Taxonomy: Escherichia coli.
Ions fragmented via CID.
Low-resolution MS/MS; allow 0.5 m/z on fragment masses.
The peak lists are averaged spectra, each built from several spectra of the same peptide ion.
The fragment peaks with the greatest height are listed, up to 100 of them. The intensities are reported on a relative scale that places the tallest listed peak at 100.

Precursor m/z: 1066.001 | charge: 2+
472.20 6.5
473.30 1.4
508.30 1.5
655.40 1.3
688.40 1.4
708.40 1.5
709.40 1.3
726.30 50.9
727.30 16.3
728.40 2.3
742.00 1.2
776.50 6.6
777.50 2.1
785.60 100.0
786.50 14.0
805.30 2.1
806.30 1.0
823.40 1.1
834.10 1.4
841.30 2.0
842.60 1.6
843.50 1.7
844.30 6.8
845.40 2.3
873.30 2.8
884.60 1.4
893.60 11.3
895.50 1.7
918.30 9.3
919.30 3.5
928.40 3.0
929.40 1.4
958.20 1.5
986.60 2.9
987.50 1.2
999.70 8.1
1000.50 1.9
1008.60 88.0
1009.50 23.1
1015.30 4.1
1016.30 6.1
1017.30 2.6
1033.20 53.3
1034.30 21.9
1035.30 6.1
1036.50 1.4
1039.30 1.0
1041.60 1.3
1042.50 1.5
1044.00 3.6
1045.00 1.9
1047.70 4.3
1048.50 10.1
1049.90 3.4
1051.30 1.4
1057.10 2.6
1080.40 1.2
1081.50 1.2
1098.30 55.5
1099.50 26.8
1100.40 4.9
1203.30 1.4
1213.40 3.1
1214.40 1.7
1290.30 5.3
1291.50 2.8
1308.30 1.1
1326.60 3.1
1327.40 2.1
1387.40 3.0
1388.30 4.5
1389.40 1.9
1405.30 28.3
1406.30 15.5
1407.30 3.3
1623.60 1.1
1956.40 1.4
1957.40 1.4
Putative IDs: {"DTETDSRLDGLSDAFSVFR": "secure"}
Elemental formula: C90H139N25O35; Calculated monoisotopic mass: 2129.9865 Da; Share of listed intensity explained: 78%; Taxon: Escherichia coli
Explained peaks: 726.30: y6 | 841.30: y7 +D | 928.40: y8 +S | 1098.30: y10 +GL | 1213.40: y11 +D | 1326.60: y12 +L | 785.60: y14(2+) +SR | 893.60: y16(2+) +TD | 1008.60: y18(2+) +TE | 805.30: b7 | 918.30: b8 +L | 1033.20: b9 +D | 1290.30: b12 +GLS | 1405.30: b13 +D | 1015.30: b9-18 | 1016.30: b9-17 | 1387.40: b13-18 | 1388.30: b13-17 | 999.70: y18-18(2+) or y18-17(2+) | 727.30: y6 isotope | 806.30: b7 isotope | 919.30: b8 isotope | 929.40: y8 isotope | 1017.30: b9-17 isotope | 1034.30: b9 isotope | 1099.50: y10 isotope | 1214.40: y11 isotope | 1291.50: b12 isotope | 1327.40: y12 isotope | 1389.40: b13-17 isotope | 1406.30: b13 isotope